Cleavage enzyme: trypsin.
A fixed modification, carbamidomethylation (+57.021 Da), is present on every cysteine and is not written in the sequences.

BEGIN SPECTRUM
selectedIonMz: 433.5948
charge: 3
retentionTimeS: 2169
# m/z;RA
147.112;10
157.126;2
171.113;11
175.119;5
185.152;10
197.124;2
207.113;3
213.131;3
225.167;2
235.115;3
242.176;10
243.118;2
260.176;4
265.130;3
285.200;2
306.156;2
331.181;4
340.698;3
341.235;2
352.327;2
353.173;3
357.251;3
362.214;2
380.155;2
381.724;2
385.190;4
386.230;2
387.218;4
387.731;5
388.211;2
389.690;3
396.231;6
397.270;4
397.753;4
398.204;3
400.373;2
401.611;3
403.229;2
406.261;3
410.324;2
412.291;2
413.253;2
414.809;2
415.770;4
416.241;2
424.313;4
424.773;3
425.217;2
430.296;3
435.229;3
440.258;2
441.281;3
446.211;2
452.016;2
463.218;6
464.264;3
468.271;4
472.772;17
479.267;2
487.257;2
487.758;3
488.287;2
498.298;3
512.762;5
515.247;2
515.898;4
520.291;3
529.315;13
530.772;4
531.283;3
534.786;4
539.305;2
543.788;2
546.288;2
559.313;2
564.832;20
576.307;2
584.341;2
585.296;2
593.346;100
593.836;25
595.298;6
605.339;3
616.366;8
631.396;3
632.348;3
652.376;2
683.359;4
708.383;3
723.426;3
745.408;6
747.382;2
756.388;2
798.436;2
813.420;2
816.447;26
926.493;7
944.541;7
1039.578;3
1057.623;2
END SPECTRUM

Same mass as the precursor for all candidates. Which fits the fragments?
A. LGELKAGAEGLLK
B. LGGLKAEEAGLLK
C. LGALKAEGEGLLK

C
Matched ions (b and y): 8 for A, 9 for B and 15 for C.

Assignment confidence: 99%
Labelled peaks: y1 147.112 | b2 171.113 | y4-H2O 412.291 | y4 430.296 | y9-NH3²⁺ 464.264 | y9²⁺ 472.772 | b11²⁺ 520.291 | y10²⁺ 529.315 | y11²⁺ 564.832 | y12-H2O²⁺ 584.341 | y12²⁺ 593.346 | y6 616.366 | y7 745.408 | y8-H2O 798.436 | y8 816.447 | b10 926.493 | y9 944.541 | b11 1039.578 | y10 1057.623